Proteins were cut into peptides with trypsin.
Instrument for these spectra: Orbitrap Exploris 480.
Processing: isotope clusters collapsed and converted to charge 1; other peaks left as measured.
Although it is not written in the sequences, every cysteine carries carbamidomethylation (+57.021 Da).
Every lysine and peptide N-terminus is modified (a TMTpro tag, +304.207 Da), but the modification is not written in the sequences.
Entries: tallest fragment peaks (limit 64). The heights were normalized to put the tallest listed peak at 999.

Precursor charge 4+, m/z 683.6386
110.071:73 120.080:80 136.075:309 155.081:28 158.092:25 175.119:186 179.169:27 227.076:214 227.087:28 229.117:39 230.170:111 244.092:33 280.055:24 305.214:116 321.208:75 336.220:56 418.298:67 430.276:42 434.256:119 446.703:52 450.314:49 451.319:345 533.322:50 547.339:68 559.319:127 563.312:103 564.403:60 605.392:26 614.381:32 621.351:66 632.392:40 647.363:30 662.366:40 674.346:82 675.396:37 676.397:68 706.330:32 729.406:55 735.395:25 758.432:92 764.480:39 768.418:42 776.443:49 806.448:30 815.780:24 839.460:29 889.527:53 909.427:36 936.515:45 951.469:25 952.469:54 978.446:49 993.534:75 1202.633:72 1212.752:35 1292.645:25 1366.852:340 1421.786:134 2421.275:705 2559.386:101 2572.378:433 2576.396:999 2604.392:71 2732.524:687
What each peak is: y1-17 (158.092) | y1 (175.119) | whole tag (305.214) | b1 (418.298) | y4 (430.276) | b2 (547.339) | y5 (559.319) | b6-17^2 (647.363) | b3 (662.366) | y6 (674.346) | y10 (1421.786)
First choice: IEDTKDLSKDDEAALR (0.90)
Modifications: only the fixed ones | Chemical formula: C99[13C]21H202N24[15N]6O40 | Theoretical neutral mass: 2730.5221 Da | Intensity explained: 13% | Order not fixed by the main ion series: T4-D6, L7-D10, A13-L15